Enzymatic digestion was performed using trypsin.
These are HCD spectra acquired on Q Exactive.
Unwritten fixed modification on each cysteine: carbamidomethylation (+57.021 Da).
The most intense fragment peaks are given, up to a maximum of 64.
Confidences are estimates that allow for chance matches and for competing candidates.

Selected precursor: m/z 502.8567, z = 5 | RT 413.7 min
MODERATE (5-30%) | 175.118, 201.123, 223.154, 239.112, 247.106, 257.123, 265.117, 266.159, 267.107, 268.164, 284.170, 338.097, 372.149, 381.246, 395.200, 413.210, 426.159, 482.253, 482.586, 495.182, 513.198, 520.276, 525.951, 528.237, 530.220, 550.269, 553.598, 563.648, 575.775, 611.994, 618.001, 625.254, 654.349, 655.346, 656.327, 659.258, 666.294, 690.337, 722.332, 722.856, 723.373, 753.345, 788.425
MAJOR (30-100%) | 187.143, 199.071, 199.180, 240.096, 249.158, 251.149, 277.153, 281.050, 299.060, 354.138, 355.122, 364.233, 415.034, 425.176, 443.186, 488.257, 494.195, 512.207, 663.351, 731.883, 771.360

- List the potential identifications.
  QQDASEYLLHLINTIDKDEHK 0.99

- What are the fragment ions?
  355.122 b3-NH3, 251.149 internal-LH, 249.158 internal-YL-CO, 240.096 b2-NH3, 731.883 y12 2+, 771.360 y6, 443.186 b4, 425.176 b4-H2O, 354.138 b3-H2O, 512.207 b5-H2O, 364.233 internal-LLH, 663.351 y11 2+, 488.257 y12 3+, 277.153 internal-YL, 618.001 y15 3+, 223.154 internal-LH-CO, 372.149 b3, 525.951 y13 3+, 284.170 y2, 563.648 y14 3+, 395.200 y3-H2O, 413.210 y3, 426.159 b4-NH3, 266.159 y2-H2O, 656.327 y5, 530.220 b5, 788.425 y13 2+, 528.237 y4, 659.258 b6, 267.107 internal-EH, 257.123 b2, 723.373 y12-NH3 2+, 654.349 y11-H2O 2+, 239.112 b2-H2O, 753.345 y6-H2O, 550.269 y9 2+

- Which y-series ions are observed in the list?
  y2, y3, y4, y5, y6, y9, y11, y12, y13, y14 and y15.